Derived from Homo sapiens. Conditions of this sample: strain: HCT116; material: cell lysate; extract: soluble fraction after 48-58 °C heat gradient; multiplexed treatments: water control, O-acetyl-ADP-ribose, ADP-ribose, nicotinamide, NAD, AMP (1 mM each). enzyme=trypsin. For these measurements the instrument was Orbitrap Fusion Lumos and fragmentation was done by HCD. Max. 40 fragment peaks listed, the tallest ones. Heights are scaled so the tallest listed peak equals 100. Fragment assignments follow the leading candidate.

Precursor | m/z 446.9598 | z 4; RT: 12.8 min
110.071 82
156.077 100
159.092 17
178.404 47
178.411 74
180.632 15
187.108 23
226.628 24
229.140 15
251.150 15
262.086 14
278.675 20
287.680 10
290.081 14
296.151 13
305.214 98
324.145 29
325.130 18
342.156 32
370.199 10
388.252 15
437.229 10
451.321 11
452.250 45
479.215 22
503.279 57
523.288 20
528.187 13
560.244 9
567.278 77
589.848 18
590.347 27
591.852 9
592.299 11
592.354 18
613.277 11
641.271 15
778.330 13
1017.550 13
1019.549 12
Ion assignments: 156.08: y1 +H, 342.16: y2 +W, 479.22: y3 +H, 592.30: y4 +L, 560.24: y8++, 452.25: b1 +[+304.2071]-M[+15.9949], 567.28: b2 +D, 324.15: y2-H2O, 503.28: b2-CH4SO, 437.23: internal LHW, 528.19: internal C[+57.0215]ETH, 110.07: imm(H), 159.09: imm(W), 305.21: cleaved tag
ID: [+304.2071]-M[+15.9949]DVC[+57.0215]ETHLHWH (confident, 99%)
Theoretical neutral mass: 1783.8095 Da
Precursor mass error: +0.3 ppm
Share of listed intensity explained: 55%
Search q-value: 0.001
Protein match: Amyloid-beta precursor protein (APP, P05067)
Observed mass: 1783.810 Da
Peptide ends: one end was not made by the enzyme
Order not shown by the fragments: C4-H7